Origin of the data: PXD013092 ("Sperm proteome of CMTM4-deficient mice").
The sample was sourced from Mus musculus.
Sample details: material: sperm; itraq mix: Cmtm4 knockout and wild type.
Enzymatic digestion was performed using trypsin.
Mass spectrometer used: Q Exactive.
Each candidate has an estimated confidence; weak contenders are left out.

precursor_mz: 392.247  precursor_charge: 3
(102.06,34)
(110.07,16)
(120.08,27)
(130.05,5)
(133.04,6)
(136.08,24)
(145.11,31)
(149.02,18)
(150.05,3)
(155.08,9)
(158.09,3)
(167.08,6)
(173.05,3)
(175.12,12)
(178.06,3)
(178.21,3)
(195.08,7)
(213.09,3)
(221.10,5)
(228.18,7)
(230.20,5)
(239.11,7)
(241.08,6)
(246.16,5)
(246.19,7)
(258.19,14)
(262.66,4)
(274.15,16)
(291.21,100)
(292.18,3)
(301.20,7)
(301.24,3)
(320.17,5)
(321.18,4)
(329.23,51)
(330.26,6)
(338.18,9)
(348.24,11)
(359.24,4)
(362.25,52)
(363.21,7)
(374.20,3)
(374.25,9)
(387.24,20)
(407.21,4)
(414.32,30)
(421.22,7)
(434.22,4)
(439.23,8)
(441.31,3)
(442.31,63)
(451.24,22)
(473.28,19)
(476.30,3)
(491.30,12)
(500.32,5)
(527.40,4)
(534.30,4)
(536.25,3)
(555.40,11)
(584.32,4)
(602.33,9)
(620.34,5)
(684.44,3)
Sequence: (itraq4)-IALLEEAK(itraq4)
Estimated probability: 98%
PTMs: an iTRAQ 4-plex tag on the N-terminus and an iTRAQ 4-plex tag on K8 | Theoretical neutral mass: 1173.7213 Da | Backbone bonds with an ion: 7 of 7 | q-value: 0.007 | Measured neutral mass: 1173.719 Da | Order not shown by the fragments: none
Assignments:
y1: 291.21
y2: 362.25
y3: 491.30
y4: 620.34
b1: 258.19
b2: 329.23
b3: 442.31
b4: 555.40
b5: 684.44
y3-18: 473.28
y4-18: 602.33
a1: 230.20
a2: 301.24
a3: 414.32
a4: 527.40
imm E: 102.06
intact tag: 145.11